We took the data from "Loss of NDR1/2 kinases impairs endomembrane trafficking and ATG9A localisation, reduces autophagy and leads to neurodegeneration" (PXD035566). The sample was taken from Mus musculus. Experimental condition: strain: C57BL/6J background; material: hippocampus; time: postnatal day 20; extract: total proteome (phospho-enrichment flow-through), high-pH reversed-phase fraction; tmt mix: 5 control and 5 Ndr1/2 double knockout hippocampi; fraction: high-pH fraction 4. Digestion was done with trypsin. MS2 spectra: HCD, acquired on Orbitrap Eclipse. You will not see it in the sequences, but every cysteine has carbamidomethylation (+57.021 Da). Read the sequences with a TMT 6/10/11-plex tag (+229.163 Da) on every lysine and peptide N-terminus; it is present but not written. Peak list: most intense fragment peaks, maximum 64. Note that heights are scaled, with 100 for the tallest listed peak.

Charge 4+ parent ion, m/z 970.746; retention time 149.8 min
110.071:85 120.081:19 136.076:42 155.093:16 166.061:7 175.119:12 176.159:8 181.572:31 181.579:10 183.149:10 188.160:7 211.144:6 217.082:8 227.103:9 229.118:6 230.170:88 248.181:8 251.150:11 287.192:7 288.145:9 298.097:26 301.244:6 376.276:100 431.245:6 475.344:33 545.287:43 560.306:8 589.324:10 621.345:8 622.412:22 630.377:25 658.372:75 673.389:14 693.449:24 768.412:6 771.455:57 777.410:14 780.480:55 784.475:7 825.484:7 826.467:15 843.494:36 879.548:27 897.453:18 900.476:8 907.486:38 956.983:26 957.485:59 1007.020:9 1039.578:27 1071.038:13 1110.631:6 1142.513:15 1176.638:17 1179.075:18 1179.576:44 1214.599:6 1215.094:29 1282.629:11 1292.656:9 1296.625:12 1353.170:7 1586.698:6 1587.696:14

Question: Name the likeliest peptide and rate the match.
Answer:
* GGSNLIPLEGRDDMLDVETDAYIHCVSAFVK (confidence 0.99)

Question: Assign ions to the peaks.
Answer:
mz,ion
376.276,y(1)
475.344,y(2)
622.412,y(3)
693.449,y(4)
780.480,y(5)
879.548,y(6)
1039.578,y(7)
1176.638,y(8)
287.192,b(1)
431.245,b(3)
545.287,b(4)
658.372,b(5)
771.455,b(6)
1110.631,b(9)
777.410,b(13)(2+)
956.983,b(16)(2+)
1071.038,b(18)(2+)
1179.075,b(20)(2+)
1214.599,b(21)(2+)
630.377,a(5)
183.149,internal-IP-CO
211.144,internal-IP
217.082,internal-TD
229.118,internal-LD
251.150,internal-IH
298.097,internal-HC
110.071,immonium H
120.081,immonium F
136.076,immonium Y
230.170,intact tag
957.485,b(16)(2+) M+1
1179.576,b(20)(2+) M+1

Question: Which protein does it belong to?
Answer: Exocyst complex component 7 (Exoc7, O35250), residues 292 to 322.

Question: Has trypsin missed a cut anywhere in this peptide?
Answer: Yes, 1: after R11.

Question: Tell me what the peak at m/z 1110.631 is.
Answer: m/z 1110.631 is identified as b(9), representing the first 9 residues (GGSNLIPLE), charge 1+.

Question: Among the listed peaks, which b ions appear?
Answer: b1, b3, b4, b5, b6, b9, b13, b16, b18, b20 and b21.